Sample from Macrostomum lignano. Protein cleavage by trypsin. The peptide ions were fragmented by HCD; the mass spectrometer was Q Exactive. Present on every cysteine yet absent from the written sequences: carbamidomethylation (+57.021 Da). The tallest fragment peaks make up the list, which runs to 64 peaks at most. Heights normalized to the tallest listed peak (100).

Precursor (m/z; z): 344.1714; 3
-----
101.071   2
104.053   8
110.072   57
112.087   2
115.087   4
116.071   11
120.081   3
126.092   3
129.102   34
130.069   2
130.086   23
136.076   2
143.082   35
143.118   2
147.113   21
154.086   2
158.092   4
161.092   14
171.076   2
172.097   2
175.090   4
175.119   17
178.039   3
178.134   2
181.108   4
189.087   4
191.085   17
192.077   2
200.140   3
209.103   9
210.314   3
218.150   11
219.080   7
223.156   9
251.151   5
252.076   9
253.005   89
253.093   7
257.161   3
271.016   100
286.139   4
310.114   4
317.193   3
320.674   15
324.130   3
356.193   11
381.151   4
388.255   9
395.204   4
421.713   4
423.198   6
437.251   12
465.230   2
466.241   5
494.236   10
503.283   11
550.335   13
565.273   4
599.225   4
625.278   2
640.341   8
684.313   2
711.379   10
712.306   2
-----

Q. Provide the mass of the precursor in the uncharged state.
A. M = (m/z − 1.00728) × 3 = 1029.492 Da.

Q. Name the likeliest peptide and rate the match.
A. TSMAHDGLAK
Estimated probability: 99%

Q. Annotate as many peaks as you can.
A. [(110.072, "imm. H"), (129.102, "y_1-18"), (130.086, "y_1-17"), (147.113, "y_1"), (320.674, "y_6^2+"), (161.092, "a_2"), (503.283, "y_5"), (356.193, "y_7^2+"), (218.150, "y_2"), (711.379, "y_7"), (388.255, "y_4"), (104.053, "imm. M"), (640.341, "y_6"), (423.198, "int HDGL"), (286.139, "int DGL"), (189.087, "b_2"), (310.114, "int HDG"), (381.151, "int AHDG"), (421.713, "y_8^2+"), (324.130, "int AHD"), (200.140, "y_2-18"), (171.076, "b_2-18"), (465.230, "y_9^2+")]

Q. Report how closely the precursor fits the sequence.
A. Compared with the calculated m/z (344.1711), the error amounts to +1.0 ppm.

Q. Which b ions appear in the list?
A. b2.

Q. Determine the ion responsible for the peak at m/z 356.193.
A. m/z 356.193 represents y_7^2+, namely the last 7 residues (AHDGLAK), charge 2+.